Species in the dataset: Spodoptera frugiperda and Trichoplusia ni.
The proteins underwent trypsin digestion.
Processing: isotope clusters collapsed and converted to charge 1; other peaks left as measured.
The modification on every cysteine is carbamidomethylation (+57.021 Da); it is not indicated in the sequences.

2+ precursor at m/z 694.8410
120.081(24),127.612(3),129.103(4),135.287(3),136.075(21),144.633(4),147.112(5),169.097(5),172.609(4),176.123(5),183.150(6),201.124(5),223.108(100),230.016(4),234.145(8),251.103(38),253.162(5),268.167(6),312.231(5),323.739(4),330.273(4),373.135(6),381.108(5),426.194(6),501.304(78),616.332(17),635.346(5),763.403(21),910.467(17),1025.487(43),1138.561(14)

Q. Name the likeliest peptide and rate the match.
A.
1) SYLDFFDPAVSK (confidence 0.99)

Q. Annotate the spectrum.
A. [(120.08, "imm F"), (129.10, "y(1)-H2O"), (136.08, "imm Y"), (147.11, "y(1)"), (169.10, "int(PA)"), (223.11, "a(2)"), (234.15, "y(2)"), (251.10, "b(2)"), (268.17, "int(PAV)"), (501.30, "y(5)"), (616.33, "y(6)"), (763.40, "y(7)"), (910.47, "y(8)"), (1025.49, "y(9)"), (1138.56, "y(10)")]

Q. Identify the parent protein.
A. Glucosidase II subunit alpha (LOC113506768, A0A7E5WX35, Trichoplusia ni), residues 479 to 490; it is shared, with other genes numbering 1.

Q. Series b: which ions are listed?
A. b2.

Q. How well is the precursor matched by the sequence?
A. Theory gives m/z 694.8403; the error is then +1.1 ppm.